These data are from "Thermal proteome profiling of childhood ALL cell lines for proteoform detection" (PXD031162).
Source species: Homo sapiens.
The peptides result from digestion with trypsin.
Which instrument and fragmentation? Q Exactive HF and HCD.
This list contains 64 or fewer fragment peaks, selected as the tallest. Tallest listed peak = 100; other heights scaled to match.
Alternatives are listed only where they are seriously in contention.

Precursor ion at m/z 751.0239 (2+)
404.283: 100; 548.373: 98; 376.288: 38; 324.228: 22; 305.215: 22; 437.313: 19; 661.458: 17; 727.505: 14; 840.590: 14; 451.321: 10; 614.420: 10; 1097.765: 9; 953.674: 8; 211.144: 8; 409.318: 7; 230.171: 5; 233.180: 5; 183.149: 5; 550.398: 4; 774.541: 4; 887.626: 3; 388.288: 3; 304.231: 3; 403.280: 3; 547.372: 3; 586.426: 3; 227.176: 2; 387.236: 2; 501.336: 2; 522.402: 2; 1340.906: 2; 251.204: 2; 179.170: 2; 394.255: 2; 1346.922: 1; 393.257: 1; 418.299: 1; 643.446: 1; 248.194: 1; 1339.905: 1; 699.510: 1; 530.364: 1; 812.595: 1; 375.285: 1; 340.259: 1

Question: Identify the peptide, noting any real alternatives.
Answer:
1) [TMTpro]-VPILIIPK[TMTpro]	0.99

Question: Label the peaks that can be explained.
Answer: y1 at 451.321; y2 at 548.373; y3 at 661.458; y4 at 774.541; y5 at 887.626; y7 at 1097.765; b1 at 404.283; b2 at 501.336; b3 at 614.420; b4 at 727.505; b5 at 840.590; b6 at 953.674; y2-H2O at 530.364; y3-H2O at 643.446; a1 at 376.288; a3 at 586.426; a4 at 699.510; a5 at 812.595; internal PI-CO at 183.149; internal PI at 211.144; internal IL at 227.176; internal PIL at 324.228; internal ILI at 340.259; internal PILI at 437.313; internal PILII at 550.398; intact tag at 305.215

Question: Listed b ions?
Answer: b1, b2, b3, b4, b5 and b6.

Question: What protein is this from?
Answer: Transcription factor HIVEP2 (HIVEP2, P31629), residues 325 to 332.

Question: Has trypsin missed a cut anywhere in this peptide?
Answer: None.